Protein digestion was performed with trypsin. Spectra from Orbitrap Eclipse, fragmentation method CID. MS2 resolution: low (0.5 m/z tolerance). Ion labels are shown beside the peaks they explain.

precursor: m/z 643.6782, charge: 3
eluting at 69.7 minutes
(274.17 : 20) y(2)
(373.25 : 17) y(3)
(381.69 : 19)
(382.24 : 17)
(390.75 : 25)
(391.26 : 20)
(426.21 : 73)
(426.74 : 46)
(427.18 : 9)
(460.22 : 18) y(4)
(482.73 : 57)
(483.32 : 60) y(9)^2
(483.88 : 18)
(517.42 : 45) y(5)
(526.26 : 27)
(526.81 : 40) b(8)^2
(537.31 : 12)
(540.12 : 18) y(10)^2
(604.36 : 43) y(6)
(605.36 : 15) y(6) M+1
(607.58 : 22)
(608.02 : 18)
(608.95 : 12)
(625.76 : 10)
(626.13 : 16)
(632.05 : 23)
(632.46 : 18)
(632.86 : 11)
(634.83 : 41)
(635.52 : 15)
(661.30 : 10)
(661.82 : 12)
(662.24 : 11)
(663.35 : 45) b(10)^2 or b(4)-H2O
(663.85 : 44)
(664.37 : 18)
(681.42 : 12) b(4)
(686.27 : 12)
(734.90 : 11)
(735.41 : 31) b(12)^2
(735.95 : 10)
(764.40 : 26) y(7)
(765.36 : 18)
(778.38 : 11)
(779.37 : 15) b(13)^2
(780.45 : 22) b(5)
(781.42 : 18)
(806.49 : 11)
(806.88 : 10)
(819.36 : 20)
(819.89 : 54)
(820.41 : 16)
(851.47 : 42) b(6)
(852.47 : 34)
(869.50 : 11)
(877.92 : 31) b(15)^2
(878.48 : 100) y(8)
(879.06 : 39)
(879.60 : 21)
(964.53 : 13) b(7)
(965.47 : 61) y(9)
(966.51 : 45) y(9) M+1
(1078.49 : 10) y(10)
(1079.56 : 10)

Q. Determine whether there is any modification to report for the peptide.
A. Yes; a TMTpro tag on the N-terminus and carbamidomethylation on C10.

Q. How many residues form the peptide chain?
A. It contains 16 residues.

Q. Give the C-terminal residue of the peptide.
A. Arginine, written R.

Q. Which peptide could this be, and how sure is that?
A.
  (+304.21)-FAGTVALSNC(+57.02)SGSVVR (99%)

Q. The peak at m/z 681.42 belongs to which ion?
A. The peak at m/z 681.42 is the ion b(4), which here means the first 4 residues (FAGT), charge 1+.

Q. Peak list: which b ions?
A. b4, b5, b6, b7, b8, b12, b13 and b15.